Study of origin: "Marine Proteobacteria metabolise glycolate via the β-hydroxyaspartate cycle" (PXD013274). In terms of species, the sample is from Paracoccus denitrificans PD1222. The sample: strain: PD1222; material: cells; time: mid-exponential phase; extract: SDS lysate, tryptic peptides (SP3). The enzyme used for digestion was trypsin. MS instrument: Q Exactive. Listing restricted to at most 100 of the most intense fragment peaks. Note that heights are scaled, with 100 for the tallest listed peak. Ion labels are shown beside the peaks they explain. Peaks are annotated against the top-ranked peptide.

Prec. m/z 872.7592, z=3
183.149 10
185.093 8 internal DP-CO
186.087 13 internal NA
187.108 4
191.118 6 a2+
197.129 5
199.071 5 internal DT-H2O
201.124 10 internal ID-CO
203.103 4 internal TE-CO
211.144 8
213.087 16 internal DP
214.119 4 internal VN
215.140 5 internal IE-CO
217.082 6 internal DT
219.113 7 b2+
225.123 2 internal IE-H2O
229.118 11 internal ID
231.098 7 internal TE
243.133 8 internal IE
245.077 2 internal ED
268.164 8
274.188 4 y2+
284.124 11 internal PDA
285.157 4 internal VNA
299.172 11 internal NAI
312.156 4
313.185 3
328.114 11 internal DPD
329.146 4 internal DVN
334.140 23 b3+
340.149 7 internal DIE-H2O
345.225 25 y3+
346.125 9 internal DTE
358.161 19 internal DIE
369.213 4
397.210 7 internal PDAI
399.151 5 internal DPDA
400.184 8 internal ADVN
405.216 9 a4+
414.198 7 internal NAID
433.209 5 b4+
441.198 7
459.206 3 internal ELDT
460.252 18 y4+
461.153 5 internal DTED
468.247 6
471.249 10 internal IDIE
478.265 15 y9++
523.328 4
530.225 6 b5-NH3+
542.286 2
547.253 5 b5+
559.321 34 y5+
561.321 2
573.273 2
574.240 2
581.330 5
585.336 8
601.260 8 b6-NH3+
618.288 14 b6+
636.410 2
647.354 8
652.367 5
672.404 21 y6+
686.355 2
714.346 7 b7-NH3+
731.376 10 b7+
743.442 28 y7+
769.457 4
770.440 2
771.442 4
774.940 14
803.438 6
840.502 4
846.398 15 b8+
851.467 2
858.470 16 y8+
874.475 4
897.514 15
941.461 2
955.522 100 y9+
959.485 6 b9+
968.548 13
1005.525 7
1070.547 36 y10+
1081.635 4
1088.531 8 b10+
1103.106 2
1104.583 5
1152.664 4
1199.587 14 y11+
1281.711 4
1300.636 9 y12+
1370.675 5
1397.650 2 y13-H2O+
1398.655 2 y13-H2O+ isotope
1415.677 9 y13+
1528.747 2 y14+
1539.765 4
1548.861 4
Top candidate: FADVNAIDIELDTEDPDAIVDAVR (99%)
Mods: none
Formula: C113H178N28O43
Intensity explained: 76%
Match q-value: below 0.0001
Organism: Paracoccus denitrificans
Precursor neutral mass: 2615.256 Da
Order not fixed by the main ion series: F1-A2, V23-R24
Probable co-eluting peptide: IPLGAALIPNAHSAAPGFHIGNTYVMAGVPEVFR [z=4] - b2+ 211.144, b6+ 523.328, b7+ 636.410, y5+ 647.354, y7+ 803.438, y8+ 874.475, y9+ 1005.525, y10+ 1104.583, y14+ 1539.765